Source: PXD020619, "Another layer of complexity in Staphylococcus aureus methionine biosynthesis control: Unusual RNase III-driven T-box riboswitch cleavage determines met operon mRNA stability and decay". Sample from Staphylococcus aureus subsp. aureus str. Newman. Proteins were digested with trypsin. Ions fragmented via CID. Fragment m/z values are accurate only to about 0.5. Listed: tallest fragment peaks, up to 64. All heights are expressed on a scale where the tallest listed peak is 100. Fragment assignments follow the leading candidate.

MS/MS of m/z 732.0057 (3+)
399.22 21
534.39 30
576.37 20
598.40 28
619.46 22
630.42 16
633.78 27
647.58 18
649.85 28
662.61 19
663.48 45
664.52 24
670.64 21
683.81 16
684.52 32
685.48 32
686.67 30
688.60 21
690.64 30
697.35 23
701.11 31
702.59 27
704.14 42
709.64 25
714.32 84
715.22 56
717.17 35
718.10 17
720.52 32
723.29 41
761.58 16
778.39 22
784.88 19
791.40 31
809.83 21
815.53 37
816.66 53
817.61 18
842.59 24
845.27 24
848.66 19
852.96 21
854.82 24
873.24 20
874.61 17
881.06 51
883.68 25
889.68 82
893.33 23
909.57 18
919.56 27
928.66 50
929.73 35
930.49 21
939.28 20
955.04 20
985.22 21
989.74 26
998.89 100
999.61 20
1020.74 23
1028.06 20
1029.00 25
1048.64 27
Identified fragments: 576.37 y4, 598.40 y9++, 663.48 y5, 664.52 y5 iso1, 702.59 b12++, 791.40 y6, 874.61 b15++, 889.68 y14++, 919.56 y7, 928.66 b8, 929.73 b8 iso1, 939.28 b16++, 955.04 y15++, 998.89 y16++, 999.61 b9, 1020.74 b17++, 1048.64 y8
Proposed sequence: VVSMPNWNAFEQQSEEYK[Label:13C(6)15N(2)]
Confidence in the match: 99%
Calculated mass: 2192.9928 Da | Taxon: Staphylococcus aureus | Neutral mass: 2192.995 Da | Residues the ladder does not order: P5-N8